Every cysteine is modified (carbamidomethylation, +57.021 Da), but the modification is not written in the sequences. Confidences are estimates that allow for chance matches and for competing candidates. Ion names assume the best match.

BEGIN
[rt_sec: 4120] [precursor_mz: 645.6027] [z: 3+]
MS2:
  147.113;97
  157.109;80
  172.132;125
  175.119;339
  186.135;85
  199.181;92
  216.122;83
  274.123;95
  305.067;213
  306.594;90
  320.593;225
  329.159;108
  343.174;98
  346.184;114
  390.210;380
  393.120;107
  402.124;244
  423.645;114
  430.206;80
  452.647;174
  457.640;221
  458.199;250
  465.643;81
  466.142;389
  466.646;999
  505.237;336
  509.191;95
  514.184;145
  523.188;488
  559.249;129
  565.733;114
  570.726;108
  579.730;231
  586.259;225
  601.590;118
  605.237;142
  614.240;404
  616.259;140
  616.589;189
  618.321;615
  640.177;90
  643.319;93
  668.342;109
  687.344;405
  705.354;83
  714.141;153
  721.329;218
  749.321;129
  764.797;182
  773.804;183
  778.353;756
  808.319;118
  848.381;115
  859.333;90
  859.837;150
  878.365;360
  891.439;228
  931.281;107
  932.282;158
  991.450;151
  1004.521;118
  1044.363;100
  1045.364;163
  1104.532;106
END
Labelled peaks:
ion	m/z
y1 +R	175.119
y3 +NT	390.210
y4 +D	505.237
y5 +L	618.321
y6 +C	778.353
y7 +L	891.439
y8 +L	1004.521
b3 +ADR	343.174
b4 +D	458.199
b5 +Q	586.259
b6 +Y	749.321
b7 +E(+52.91)	931.281
b7++	466.142
b8 +L	1044.363
y1-H2O	157.109
a4	430.206
a6	721.329
Rank 1: ADRDQYELLCLDNTR with an iron(III) ion in place of three protons (+52.911 Da); the site is not settled, probability 90%
From protein: Serotransferrin (Tf, Q921I1); Protein positions: 237-251

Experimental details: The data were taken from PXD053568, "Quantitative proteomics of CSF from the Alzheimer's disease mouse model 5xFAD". Taxonomy: Mus musculus. The study tests how amyloid pathology in the 5xFAD Alzheimer's disease mouse model changes the cerebrospinal fluid proteome, using an improved CSF collection method. CSF from 7-month-old 5xFAD mice and wild-type littermates (n = 5 each) was analysed by label-free LC-MS/MS with both data-dependent and data-independent acquisition. 5 µL CSF digested with LysC/trypsin in ammonium bicarbonate with deoxycholate, reduced and alkylated, STAGE-tip C18 desalting; EASY-nLC 1000, 120 min gradient, Q Exactive HF, DDA and DIA; label-free quantification. The sample: material: cerebrospinal fluid. The peptides come from proteins digested with trypsin. Fragmentation was carried out by HCD, with Q Exactive HF as the instrument.